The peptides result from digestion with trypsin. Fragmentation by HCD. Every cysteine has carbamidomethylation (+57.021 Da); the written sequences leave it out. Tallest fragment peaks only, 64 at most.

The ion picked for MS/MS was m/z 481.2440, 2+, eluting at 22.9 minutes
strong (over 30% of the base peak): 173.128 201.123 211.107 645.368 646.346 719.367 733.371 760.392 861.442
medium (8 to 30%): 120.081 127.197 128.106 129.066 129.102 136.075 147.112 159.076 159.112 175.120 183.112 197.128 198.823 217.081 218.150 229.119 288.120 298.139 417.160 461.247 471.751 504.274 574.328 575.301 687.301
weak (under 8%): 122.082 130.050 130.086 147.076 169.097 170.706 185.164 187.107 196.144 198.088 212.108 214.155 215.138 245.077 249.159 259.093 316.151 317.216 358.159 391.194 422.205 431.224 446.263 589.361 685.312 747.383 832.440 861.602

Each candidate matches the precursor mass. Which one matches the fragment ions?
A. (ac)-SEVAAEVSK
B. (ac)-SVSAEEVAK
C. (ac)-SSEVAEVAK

Candidate B.

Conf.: 99%
Matched peaks:
129.102: y1-H2O
130.050: b1
130.086: y1-NH3
147.112: y1
201.123: a2
211.107: b2-H2O
218.150: y2
229.119: b2
288.120: internal SAE
298.139: b3-H2O
316.151: b3
317.216: y3
358.159: internal EEV
417.160: internal SAEE
446.263: y4
575.301: y5
646.346: y6
733.371: y7
832.440: y8